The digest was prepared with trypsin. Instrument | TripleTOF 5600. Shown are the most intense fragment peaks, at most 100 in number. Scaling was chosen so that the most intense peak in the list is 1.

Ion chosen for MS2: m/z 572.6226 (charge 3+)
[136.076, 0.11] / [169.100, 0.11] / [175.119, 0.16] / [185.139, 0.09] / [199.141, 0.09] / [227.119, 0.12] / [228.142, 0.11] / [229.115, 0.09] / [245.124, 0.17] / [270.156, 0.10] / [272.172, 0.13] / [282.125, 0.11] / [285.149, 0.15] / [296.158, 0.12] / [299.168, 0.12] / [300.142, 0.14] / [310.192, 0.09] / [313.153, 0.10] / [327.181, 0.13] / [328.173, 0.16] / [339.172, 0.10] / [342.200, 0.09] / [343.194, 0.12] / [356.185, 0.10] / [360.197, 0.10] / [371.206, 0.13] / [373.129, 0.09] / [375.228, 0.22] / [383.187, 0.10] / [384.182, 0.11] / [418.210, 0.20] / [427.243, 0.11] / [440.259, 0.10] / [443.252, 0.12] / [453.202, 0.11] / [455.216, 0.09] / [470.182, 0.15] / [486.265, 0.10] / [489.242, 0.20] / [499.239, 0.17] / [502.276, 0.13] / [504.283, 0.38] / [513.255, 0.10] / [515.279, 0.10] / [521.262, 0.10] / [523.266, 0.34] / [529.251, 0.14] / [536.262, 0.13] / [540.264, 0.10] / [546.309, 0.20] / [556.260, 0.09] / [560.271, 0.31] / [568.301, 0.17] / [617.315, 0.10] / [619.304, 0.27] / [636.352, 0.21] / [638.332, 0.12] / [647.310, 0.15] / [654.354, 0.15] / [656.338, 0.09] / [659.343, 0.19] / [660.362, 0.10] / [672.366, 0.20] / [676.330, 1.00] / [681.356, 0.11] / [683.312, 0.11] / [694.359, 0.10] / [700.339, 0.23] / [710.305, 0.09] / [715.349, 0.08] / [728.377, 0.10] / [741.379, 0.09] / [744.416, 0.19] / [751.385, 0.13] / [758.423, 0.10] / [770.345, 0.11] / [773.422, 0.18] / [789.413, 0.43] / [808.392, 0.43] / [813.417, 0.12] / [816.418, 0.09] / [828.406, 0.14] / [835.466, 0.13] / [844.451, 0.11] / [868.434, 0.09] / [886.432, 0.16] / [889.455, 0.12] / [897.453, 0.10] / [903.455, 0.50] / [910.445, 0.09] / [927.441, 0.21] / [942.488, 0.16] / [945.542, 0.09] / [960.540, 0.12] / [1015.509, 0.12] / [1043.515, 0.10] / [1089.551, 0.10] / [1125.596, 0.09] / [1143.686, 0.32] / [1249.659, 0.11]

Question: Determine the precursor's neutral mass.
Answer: With 1.00728 as the proton mass, (m/z − 1.00728) × 3 = 1714.846 Da.

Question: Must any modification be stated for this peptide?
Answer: None.

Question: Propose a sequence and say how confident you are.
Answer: LVGNDNSLNIGDEISR (high, 99%)

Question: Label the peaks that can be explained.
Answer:
  175.119 y1
  375.228 y3
  504.283 y4
  619.304 y5
  676.330 y6
  789.413 y7
  903.455 y8
  700.339 b7
  813.417 b8
  927.441 b9
  245.124 y2-NH3
  486.265 y4-H2O
  886.432 y8-NH3
  683.312 b7-NH3